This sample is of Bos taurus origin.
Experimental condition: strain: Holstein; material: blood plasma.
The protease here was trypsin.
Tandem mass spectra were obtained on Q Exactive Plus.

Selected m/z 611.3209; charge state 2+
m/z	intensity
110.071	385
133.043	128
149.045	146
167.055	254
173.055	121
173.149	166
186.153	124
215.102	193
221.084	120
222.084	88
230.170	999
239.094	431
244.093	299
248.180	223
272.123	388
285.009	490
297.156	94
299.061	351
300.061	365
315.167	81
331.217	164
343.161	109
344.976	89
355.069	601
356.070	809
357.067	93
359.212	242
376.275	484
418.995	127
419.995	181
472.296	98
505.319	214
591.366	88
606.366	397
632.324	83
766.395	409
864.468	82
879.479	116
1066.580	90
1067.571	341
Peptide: VDGALC(+57.02)TEK(+229.16)
Confidence: firm
Elemental formula: C48[13C]4H89N12[15N]O18S
Theoretical neutral mass: 1220.6274 Da
Precursor error: -0.1 ppm
Intensity explained: 37%
Bond coverage: 7 of 8
Protein match: Hemopexin (HPX, Q3SZV7)
Location: 396-404
Species: Bos taurus
Precursor neutral mass: 1220.627 Da
Assigned peaks: 133.043 immonium C(cam); 215.102 b2; 230.170 whole tag; 244.093 int DGA; 272.123 b3; 315.167 a4; 343.161 b4; 376.275 y1; 505.319 y2; 606.366 y3; 766.395 y4; 879.479 y5